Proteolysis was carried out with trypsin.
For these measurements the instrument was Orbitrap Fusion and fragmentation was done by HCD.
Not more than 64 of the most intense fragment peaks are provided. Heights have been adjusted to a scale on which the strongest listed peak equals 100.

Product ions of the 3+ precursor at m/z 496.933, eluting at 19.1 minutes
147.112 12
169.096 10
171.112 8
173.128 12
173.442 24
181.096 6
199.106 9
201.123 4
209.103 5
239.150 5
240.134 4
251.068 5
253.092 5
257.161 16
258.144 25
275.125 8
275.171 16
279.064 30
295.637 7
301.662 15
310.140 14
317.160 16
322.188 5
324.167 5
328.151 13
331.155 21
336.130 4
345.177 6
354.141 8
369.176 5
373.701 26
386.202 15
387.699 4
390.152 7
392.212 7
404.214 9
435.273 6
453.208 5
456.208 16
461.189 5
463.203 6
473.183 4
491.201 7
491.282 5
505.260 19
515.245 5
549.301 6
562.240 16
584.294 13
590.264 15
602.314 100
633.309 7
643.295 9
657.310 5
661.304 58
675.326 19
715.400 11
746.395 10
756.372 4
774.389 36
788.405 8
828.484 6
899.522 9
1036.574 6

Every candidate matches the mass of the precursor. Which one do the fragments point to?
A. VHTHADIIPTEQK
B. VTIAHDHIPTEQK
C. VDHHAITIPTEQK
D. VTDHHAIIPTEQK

Option D. The counts of b and y ions that match are 12 for A, 10 for B, 9 for C and 18 for D.

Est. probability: 99%
Ion assignments:
147.112	y1
275.171	y2
404.214	y3
505.260	y4
602.314	y5
301.662	y5++
715.400	y6
828.484	y7
899.522	y8
1036.574	y9
201.123	b2
453.208	b4
590.264	b5
295.637	b5++
661.304	b6
331.155	b6++
774.389	b7
387.699	b7++
257.161	y2-H2O
258.144	y2-NH3
386.202	y3-H2O
643.295	b6-H2O
756.372	b7-H2O
173.128	a2
633.309	a6
746.395	a7
171.112	int(PT-CO)
181.096	int(PT-H2O)
199.106	int(PT)
209.103	int(HA)
253.092	int(DH)
275.125	int(HH)
310.140	int(PTE-H2O)
322.188	int(HAI)
328.151	int(PTE)
336.130	int(TDH-H2O)
354.141	int(TDH)
390.152	int(DHH)
435.273	int(HAII)
456.208	int(PTEQ)
461.189	int(DHHA)
491.201	int(TDHH)